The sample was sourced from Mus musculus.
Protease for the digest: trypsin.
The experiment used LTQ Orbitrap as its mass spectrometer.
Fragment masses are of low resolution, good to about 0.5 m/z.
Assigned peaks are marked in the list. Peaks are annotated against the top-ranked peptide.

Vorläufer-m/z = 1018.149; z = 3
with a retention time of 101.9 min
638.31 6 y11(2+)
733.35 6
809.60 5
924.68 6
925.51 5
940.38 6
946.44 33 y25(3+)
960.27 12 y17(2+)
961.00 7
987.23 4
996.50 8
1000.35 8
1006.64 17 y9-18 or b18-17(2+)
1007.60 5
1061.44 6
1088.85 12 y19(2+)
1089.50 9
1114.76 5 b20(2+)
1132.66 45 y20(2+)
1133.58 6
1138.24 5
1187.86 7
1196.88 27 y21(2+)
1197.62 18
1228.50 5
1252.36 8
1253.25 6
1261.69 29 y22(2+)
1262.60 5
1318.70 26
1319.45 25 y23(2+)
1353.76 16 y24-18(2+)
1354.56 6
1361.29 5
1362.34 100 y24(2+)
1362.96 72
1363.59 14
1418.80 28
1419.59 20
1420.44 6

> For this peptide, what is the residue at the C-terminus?
K, that is, lysine.

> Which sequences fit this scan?
TNISDEESEQATEMLVHNAQNLMQSVK[+6.0201]
Assignment confidence: 0.99
Next best: none

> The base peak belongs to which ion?
The signal at m/z 1362.34 is annotated y24(2+): the last 24 residues (SDEESEQATEMLVHNAQNLMQSVK), charge 2+.

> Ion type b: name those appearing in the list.
b20.

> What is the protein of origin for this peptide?
Vinculin (Vcl, Q64727), residues 1009 to 1035.

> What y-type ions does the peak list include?
y11, y17, y19, y20, y21, y22, y23, y24 and y25.